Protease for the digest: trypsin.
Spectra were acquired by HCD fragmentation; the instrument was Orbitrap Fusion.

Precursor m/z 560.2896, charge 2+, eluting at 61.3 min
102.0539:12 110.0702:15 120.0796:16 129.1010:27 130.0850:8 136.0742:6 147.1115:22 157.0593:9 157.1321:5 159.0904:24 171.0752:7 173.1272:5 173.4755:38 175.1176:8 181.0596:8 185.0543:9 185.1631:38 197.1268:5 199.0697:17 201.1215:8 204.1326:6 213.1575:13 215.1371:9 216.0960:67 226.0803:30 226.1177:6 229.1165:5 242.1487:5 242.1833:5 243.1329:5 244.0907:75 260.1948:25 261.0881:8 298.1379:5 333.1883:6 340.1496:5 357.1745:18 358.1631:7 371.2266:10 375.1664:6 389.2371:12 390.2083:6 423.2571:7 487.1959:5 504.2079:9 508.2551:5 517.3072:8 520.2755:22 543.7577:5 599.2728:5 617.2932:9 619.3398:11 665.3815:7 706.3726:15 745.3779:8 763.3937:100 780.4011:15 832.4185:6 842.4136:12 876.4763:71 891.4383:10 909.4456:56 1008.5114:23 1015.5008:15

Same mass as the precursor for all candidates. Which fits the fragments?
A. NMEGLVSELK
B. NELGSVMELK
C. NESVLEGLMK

Answer: B

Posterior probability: 0.99
Annotation: 102.0539 [immonium E], 129.1010 [y1-18], 130.0850 [y1-17], 147.1115 [y1], 215.1371 [EL-28 internal], 216.0960 [a2], 226.0803 [b2-18], 242.1833 [y2-18], 243.1329 [EL internal], 244.0907 [b2], 260.1948 [y2], 261.0881 [ME internal], 340.1496 [b3-17], 357.1745 [b3], 371.2266 [y3-18], 375.1664 [GSVM internal], 389.2371 [y3], 520.2755 [y4], 619.3398 [y5], 706.3726 [y6], 745.3779 [y7-18], 763.3937 [y7], 876.4763 [y8]